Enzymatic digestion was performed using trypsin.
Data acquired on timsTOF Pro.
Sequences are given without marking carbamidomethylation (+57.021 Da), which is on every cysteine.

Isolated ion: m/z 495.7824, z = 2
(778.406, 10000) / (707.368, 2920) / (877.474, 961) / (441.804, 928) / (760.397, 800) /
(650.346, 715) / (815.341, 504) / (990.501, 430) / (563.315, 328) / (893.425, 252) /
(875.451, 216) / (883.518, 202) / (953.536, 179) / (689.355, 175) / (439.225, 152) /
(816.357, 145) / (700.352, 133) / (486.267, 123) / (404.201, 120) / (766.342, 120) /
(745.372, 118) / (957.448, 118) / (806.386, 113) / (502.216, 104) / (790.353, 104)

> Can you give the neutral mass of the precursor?
989.550 Da, from (m/z − 1.00728) × 2.

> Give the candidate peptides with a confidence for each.
LVAGSSTSLR, 99%

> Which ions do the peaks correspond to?
mz,ion
563.315,y5
650.346,y6
689.355,y7-H2O
707.368,y7
760.397,y8-H2O
778.406,y8
877.474,y9

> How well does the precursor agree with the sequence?
Error in ppm: -0.3 (calculated m/z 495.7826).

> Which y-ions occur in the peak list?
y5, y6, y7, y8 and y9.

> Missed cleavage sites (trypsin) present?
No missed sites.